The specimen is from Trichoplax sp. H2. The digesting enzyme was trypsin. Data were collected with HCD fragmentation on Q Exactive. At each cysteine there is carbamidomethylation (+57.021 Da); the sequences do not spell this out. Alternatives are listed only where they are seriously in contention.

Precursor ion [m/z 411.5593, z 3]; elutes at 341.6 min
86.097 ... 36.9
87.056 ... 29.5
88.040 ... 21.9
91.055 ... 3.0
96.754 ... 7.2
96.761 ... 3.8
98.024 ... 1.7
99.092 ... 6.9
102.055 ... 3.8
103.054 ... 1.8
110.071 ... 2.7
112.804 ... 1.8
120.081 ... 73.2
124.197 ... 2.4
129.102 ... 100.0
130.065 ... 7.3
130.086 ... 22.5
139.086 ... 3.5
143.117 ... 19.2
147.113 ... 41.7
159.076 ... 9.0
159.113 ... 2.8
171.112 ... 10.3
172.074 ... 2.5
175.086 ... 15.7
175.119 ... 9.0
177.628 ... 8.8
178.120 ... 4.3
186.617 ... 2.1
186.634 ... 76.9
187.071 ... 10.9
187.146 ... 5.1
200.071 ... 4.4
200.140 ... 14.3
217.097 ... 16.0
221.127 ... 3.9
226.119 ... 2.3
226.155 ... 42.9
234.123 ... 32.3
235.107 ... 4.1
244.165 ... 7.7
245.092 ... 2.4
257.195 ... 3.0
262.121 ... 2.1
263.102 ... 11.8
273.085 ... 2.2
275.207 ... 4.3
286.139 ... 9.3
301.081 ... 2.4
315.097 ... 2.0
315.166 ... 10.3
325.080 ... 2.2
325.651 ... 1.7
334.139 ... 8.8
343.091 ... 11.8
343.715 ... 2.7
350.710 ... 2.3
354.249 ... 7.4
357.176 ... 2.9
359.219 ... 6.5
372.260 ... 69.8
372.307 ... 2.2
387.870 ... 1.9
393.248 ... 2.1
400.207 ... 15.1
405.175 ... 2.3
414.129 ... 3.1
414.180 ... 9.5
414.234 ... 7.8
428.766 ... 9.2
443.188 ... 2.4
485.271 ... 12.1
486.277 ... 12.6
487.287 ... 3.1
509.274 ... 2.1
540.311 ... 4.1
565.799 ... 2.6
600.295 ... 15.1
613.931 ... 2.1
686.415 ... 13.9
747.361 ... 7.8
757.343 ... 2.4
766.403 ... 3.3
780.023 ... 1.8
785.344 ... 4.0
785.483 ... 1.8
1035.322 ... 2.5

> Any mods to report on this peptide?
No reportable modification.

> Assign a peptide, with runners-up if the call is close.
NFDAVAKDPKK
Reliability: firm, 98%

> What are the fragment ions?
147.113,y1+
275.207,y2+
372.260,y3+
186.634,y3++
487.287,y4+
686.415,y6+
343.715,y6++
785.483,y7+
393.248,y7++
428.766,y8++
486.277,y9++
262.121,b2+
129.102,y1-H2O+
130.086,y1-NH3+
257.195,y2-H2O+
354.249,y3-H2O+
178.120,y3-NH3++
245.092,b2-NH3+
87.056,a1+
234.123,a2+
143.117,int. AV-CO
159.076,int. DA-CO
171.112,int. AV
187.071,int. DA
200.140,int. AK
226.155,int. PK
235.107,int. FD-CO
263.102,int. FD
286.139,int. DAV
315.166,int. AKD
334.139,int. FDA
357.176,int. DAVA
414.234,int. VAKD
88.040,D immonium
120.081,F immonium

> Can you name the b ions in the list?
b2.

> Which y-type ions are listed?
y1, y2, y3, y4, y6, y7, y8 and y9.